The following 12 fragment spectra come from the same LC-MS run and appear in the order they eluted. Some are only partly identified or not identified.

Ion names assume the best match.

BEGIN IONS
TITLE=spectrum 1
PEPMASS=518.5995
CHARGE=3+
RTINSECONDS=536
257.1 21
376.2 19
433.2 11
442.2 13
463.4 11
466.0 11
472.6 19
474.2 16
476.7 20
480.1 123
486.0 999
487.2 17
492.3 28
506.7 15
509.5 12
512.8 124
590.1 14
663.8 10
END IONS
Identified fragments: -
Assignment: [TMT6plex]-RGSGS[Phospho]ESAHK[TMT6plex]
Posterior probability: 45%
Could also be: [TMT6plex]-RGS[Phospho]GSESAHK[TMT6plex] (confidence 35%); [TMT6plex]-RGSGSES[Phospho]AHK[TMT6plex] (confidence 15%)
Observed mass: 1552.777 Da

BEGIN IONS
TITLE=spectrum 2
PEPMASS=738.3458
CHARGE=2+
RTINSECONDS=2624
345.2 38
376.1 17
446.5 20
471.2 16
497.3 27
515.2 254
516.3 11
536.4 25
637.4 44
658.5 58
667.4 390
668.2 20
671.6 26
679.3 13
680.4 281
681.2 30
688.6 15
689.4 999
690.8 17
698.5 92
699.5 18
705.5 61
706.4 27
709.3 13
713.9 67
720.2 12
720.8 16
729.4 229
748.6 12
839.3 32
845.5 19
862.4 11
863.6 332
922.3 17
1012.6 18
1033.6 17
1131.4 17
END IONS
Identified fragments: b1 345.2; b3-98 515.2; b3-98 13C 516.3; y2 536.4; y3 637.4; prec-98^2 689.4; prec-18^2 729.4; b5 839.3; y5 863.6; y7-98 1033.6
Assignment: [TMT6plex]-DTS[Phospho]PETC[Carbamidomethyl]K[TMT6plex]
Posterior probability: 85%
Could also be: [TMT6plex]-DT[Phospho]SPETC[Carbamidomethyl]K[TMT6plex] (confidence 15%)
Explained intensity: 60% | Backbone bonds with an ion: 4 of 7 | Observed mass: 1474.677 Da

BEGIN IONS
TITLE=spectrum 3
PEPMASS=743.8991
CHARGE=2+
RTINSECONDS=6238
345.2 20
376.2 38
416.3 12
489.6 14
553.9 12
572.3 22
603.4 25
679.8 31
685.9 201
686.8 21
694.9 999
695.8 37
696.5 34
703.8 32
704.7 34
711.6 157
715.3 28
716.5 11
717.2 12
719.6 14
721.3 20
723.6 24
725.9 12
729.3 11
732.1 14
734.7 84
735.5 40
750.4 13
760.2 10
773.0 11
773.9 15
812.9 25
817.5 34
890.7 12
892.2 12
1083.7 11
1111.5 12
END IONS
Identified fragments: b1 345.2; y1 376.2; b4-98 572.3; y3 603.4; prec-98^2 694.9; y4 704.7; prec-18^2 734.7; y5 817.5
Assignment: [TMT6plex]-DASS[Phospho]LTNLK[TMT6plex]
Posterior probability: 55%
Could also be: [TMT6plex]-DAS[Phospho]SLTNLK[TMT6plex] (confidence 40%)
Observed mass: 1485.784 Da

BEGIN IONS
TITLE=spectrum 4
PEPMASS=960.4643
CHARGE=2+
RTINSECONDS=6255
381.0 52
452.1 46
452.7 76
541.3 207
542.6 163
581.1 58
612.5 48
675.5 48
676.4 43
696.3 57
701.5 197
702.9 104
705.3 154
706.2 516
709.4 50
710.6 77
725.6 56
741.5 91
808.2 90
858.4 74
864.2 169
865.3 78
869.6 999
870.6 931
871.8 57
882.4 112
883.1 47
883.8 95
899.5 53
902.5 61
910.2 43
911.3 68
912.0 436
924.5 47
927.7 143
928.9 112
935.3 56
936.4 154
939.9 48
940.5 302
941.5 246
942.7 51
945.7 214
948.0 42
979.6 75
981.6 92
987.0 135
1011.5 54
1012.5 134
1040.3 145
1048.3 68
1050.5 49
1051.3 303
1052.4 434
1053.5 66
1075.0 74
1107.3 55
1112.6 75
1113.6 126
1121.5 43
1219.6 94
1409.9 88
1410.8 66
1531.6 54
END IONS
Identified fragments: b6-98 581.1; y4 701.5; y12^2 705.3; b7 808.2; y6 869.6; b9-98 882.4; prec-98^2 912.0; y7 940.5; y8 1011.5; b11-98 1050.5; b10 1051.3; y9 1112.6; b12-98 1121.5; b12 1219.6; y12 1409.9; y12 13C 1410.8
Assignment: [Acetyl]-S[Phospho]ETAPAETAAPAPVEK[TMT6plex]
Posterior probability: 75%
Could also be: [Acetyl]-SET[Phospho]APAETAAPAPVEK[TMT6plex] (confidence 20%)
Observed mass: 1918.914 Da

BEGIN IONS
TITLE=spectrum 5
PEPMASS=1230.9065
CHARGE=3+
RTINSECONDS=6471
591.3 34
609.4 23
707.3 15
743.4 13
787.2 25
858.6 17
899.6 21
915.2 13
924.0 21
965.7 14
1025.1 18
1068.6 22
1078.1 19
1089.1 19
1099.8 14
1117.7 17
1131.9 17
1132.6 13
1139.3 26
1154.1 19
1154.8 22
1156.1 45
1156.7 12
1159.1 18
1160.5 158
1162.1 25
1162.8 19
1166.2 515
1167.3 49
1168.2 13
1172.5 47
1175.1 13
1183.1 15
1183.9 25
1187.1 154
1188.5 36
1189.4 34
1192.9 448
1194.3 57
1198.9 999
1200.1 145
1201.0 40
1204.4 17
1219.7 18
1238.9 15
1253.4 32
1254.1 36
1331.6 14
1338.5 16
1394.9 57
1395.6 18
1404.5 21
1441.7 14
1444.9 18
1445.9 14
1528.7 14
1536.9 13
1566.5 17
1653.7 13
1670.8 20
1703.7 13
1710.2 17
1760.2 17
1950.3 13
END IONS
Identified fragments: -
Assignment: unassigned
Observed mass: 3689.698 Da

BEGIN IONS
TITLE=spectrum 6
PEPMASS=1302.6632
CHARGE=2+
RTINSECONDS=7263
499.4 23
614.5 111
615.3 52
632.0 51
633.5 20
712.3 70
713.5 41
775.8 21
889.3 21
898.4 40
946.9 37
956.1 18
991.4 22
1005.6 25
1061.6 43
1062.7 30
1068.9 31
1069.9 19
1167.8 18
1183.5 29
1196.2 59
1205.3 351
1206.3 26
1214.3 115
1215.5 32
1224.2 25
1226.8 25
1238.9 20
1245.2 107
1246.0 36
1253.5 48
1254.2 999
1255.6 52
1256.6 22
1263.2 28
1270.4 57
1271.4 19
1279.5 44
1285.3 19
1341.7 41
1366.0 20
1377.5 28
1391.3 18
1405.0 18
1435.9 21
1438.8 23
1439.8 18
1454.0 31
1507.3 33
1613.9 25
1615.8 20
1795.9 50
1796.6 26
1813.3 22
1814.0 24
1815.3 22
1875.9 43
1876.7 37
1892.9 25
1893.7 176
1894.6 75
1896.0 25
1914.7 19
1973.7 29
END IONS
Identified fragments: b3-98 499.4; b4-98 614.5; b4-98 13C 615.3; b4 712.3; b4 13C 713.5; y8 1061.6; y8 13C 1062.7; b6-98 1068.9; b6-98 13C 1069.9; prec-98^2 1254.2; y10 1341.7; y11 1438.8; y11 13C 1439.8; y13-17 1875.9; y13-17 13C 1876.7; y13 1892.9
Assignment: [TMT6plex]-S[Phospho]LSDPK[TMT6plex]PLS[Phospho]PTAEESAK[TMT6plex]
Posterior probability: 35%
Could also be: [TMT6plex]-SLS[Phospho]DPK[TMT6plex]PLS[Phospho]PTAEESAK[TMT6plex] (confidence 35%); [TMT6plex]-S[Phospho]LSDPK[TMT6plex]PLSPTAEES[Phospho]AK[TMT6plex] (confidence 5%); [TMT6plex]-SLS[Phospho]DPK[TMT6plex]PLSPTAEES[Phospho]AK[TMT6plex] (confidence 5%)
Observed mass: 2603.312 Da

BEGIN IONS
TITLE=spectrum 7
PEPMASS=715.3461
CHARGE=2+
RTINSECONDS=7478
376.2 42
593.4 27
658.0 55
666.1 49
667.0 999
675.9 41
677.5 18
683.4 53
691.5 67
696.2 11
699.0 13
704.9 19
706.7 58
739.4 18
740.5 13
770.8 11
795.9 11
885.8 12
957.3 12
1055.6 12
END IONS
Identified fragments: y1 376.2; b3-98 593.4; b3 691.5; b4-98 740.5
Assignment: [TMT6plex]-YMS[Phospho]FTDK[TMT6plex]
Posterior probability: 90%
Could also be: none in contention
Explained intensity: 10% | Backbone bonds with an ion: 2 of 6 | Observed mass: 1428.678 Da

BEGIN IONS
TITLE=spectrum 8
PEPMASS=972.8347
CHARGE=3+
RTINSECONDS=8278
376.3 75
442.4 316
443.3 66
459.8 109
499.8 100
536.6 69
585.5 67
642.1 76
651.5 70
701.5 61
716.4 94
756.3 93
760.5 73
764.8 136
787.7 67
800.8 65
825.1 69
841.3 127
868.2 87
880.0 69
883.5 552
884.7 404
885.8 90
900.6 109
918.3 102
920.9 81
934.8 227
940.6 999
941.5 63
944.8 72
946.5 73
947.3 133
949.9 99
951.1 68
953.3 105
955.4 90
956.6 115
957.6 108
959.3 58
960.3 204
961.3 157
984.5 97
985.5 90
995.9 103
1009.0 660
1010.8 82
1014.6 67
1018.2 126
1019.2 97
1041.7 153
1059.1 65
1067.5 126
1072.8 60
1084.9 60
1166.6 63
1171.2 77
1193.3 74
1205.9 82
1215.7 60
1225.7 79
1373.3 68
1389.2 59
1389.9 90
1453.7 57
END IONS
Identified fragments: y1 376.3; b7-98^2 536.6; b7^2 585.5; y10^2 651.5; b10^2 764.8; y6 883.5; b14-98^2 918.3; prec-98^3 940.6; b6-98 956.6; y16^2 960.3; y7 984.5; y17^2 1018.2; b18^2 1171.2
Assignment: [TMT6plex]-K[TMT6plex]AGS[Phospho]DGDIMDSSTETPPISIK[TMT6plex]
Posterior probability: 85%
Could also be: none in contention
Explained intensity: 32% | Backbone bonds with an ion: 9 of 20 | Observed mass: 2915.482 Da

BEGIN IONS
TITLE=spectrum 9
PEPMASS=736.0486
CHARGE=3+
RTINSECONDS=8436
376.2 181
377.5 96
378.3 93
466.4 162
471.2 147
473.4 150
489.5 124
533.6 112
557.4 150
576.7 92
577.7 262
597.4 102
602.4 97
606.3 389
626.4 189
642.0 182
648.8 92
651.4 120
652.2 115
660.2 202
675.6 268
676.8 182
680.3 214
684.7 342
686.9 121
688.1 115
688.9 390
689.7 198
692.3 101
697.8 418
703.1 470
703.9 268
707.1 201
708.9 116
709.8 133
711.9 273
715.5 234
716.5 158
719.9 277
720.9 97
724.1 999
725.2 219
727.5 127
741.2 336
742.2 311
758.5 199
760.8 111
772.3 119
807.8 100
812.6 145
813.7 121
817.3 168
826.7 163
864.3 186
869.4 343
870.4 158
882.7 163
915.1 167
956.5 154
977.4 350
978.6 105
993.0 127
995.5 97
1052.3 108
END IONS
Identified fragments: y5 557.4; y12^2 577.7; y13^2 606.3; b12-98^2 648.8; b4 680.3; b13-98^2 684.7; b12-18^2 688.9; b12^2 697.8; prec-98^3 703.1; y7 741.2; y8 812.6; y9 869.4; y9 13C 870.4; y10 956.5; b7-18 977.4; b7-18 13C 978.6; b7 995.5
Assignment: [TMT6plex]-VLS[Phospho]ADSLGPTSGAPSPAITR
Posterior probability: 55%
Could also be: [TMT6plex]-VLSADS[Phospho]LGPTSGAPSPAITR (confidence 40%)
Observed mass: 2205.124 Da

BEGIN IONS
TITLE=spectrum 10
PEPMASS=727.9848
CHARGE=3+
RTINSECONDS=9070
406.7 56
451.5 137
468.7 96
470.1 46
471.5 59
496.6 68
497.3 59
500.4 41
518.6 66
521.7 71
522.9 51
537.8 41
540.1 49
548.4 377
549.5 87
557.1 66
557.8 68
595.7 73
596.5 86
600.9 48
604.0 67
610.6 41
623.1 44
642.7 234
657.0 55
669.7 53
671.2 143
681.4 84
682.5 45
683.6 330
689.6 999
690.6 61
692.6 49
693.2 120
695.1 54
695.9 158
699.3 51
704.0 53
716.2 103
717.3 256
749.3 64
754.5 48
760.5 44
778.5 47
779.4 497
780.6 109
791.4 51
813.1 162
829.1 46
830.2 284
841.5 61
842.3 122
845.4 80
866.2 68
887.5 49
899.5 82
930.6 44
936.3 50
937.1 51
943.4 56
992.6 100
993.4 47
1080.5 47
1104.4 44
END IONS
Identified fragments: y8^2 468.7; y10^2 595.7; y12^2 749.3; b5 845.4; y8 936.3; b6 992.6; b6 13C 993.4
Assignment: [TMT6plex]-LLQTC[Carbamidomethyl]FSS[Phospho]PTDDSMDR
Posterior probability: 80%
Could also be: [TMT6plex]-LLQTC[Carbamidomethyl]FS[Phospho]SPTDDSMDR (confidence 5%)
Observed mass: 2180.933 Da

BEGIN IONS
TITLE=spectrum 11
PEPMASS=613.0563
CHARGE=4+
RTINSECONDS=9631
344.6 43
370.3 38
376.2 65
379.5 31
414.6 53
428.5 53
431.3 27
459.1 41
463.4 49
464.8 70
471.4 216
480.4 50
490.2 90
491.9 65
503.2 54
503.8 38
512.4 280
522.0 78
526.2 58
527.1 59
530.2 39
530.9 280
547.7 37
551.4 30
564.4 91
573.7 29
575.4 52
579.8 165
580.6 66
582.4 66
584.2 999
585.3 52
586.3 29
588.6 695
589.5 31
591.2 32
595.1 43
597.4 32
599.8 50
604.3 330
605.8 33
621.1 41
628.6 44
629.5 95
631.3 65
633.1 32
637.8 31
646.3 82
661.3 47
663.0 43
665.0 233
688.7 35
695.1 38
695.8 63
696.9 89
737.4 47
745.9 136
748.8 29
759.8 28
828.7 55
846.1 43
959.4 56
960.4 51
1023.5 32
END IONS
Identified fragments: y1 376.2; y2 490.2; y7^2 512.4; b8^2 530.9; prec-98^4 588.6; y3 591.2; b10-98^2 629.5; y10-98^2 646.3; b11-98^2 665.0; y11-98^2 696.9; y11^2 745.9; b7 959.4; y7 1023.5
Assignment: [TMT6plex]-ILDTSSLTQS[Phospho]APAS[Phospho]PTNK[TMT6plex]
Posterior probability: 95%
Could also be: none in contention
Explained intensity: 36% | Backbone bonds with an ion: 6 of 17 | Observed mass: 2448.196 Da

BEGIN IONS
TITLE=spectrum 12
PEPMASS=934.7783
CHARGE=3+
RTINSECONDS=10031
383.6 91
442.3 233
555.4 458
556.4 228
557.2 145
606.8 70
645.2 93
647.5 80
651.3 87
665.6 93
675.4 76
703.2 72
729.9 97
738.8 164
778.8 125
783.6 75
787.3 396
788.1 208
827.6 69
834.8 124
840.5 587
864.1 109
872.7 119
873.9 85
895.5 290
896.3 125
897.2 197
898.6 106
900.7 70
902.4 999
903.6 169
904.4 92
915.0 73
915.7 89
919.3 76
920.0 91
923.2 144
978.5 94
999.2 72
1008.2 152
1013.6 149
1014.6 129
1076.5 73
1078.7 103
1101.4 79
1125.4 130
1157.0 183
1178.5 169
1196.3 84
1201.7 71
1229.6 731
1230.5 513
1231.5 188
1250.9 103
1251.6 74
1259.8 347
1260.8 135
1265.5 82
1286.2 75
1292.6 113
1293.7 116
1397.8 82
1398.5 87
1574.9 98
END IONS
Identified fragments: b2 442.3; b3 555.4; b3 13C 556.4; y12^2 703.2; y13-18^2 729.9; b5 783.6; y14^2 787.3; b21-98^3 840.5; b21^3 or b22-98^3 872.7; y16^2 895.5; b6 898.6; prec-98^3 902.4; b7 1013.6; b18^2 1078.7; b19^2 1157.0; y10 1178.5; a9 1201.7; b9 1229.6; b21-98^2 1259.8; y11 1292.6; b11 1397.8
Assignment: [TMT6plex]-LVLPMDDSEPALNSLDDTRHS[Phospho]PA
Posterior probability: 80%
Could also be: [TMT6plex]-LVLPMDDSEPALNSLDDT[Phospho]RHSPA (confidence 10%); [TMT6plex]-LVLPMDDSEPALNS[Phospho]LDDTRHSPA (confidence 10%)
Observed mass: 2801.313 Da

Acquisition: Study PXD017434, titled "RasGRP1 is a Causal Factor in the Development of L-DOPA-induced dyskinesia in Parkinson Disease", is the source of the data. This sample is of Mus musculus origin. Conditions of this sample: material: striatum; treatment: L-DOPA; extract: phosphopeptide enrichment (Fe-NTA). Protein digestion was performed with trypsin. Spectra were recorded on Orbitrap Fusion using CID fragmentation. Fragment m/z values are accurate only to about 0.5.